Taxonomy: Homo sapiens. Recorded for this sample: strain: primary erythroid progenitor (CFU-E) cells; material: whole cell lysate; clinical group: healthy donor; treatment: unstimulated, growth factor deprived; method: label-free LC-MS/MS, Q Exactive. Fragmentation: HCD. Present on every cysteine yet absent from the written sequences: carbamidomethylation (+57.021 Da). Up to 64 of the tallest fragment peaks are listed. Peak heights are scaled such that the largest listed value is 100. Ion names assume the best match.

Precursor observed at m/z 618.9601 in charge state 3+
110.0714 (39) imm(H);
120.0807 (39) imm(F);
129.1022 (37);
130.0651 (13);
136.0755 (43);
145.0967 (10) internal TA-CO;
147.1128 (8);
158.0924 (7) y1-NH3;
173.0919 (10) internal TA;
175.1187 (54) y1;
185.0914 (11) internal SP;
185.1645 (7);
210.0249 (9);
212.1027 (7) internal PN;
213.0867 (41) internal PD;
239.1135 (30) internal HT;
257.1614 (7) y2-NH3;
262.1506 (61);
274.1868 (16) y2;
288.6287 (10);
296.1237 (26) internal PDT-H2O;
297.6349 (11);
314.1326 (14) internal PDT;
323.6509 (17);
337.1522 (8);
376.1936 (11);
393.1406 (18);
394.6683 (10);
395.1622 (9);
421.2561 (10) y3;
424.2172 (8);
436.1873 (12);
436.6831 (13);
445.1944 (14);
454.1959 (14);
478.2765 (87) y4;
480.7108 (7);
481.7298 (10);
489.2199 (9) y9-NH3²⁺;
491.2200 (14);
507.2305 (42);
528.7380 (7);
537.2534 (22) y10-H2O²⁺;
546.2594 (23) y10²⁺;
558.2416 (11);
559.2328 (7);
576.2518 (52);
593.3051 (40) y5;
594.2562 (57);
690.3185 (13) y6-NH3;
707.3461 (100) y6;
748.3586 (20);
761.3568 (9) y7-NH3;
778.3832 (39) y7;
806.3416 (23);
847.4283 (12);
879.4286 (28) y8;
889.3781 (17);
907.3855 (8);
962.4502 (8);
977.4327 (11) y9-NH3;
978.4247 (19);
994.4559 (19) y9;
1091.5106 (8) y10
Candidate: (ac)-KHTGPNSPDTANDGFVR
Confidence in the match: 0.99
Modifications: acetylation on the N-terminus | Elemental formula: C78H119N25O28 | Precursor error: -3.9 ppm | Explained intensity: 53% | Precursor neutral mass: 1853.858 Da | Order not shown by the fragments: K1-S7